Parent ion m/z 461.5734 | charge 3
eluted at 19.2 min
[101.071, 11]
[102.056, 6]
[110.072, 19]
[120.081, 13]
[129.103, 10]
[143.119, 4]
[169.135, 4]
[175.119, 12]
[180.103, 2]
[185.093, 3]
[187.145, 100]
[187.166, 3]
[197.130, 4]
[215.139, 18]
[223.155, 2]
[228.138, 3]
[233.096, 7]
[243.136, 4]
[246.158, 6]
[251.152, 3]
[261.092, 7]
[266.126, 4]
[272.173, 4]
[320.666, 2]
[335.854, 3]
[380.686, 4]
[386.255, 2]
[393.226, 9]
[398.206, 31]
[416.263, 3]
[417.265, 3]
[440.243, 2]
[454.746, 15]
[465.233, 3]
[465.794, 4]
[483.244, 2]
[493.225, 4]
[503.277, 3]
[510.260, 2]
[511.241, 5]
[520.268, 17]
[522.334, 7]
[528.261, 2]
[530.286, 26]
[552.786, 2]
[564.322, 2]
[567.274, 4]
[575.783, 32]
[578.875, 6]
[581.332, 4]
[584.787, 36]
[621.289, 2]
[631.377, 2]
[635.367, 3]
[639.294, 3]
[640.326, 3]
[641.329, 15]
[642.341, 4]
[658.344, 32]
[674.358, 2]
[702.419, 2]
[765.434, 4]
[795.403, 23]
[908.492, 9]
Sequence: TLEMLHQHFAR
P(correct): 99%
Not ruled out: none
Modified residues: none
Elemental formula: C61H95N19O16S
Monoisotopic mass: 1381.6925 Da
Bonds covered: 10 of 10
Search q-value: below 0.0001
Measured neutral mass: 1381.698 Da
Order taken from the database: none
Peak assignments:
187.145 → a2
584.787 → y9(2+)
575.783 → y9-H2O(2+)
658.344 → y5
398.206 → y6(2+)
530.286 → y4
795.403 → y6
110.072 → imm H
215.139 → b2
520.268 → y8(2+)
454.746 → y7(2+)
641.329 → y10(2+)
120.081 → imm F
175.119 → y1
101.071 → imm Q
908.492 → y7
393.226 → y3
261.092 → internal EM
233.096 → internal EM-CO
246.158 → y2
102.056 → imm E
243.136 → internal LE
197.130 → b2-H2O
266.126 → internal HQ
251.152 → internal LH
223.155 → internal LH-CO

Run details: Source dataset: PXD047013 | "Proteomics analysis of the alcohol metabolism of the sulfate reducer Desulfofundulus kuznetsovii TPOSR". The sample under study is from Desulfofundulus sp. TPOSR. Sample details: strain: TPOSR (DSM 110707); genome: GCF_011393055.1; material: cells; treatment: lactate (20 mM) as electron donor; time: mid-exponential phase. Proteins were subjected to digestion with trypsin. For these measurements the instrument was Orbitrap Exploris 480 and fragmentation was done by HCD.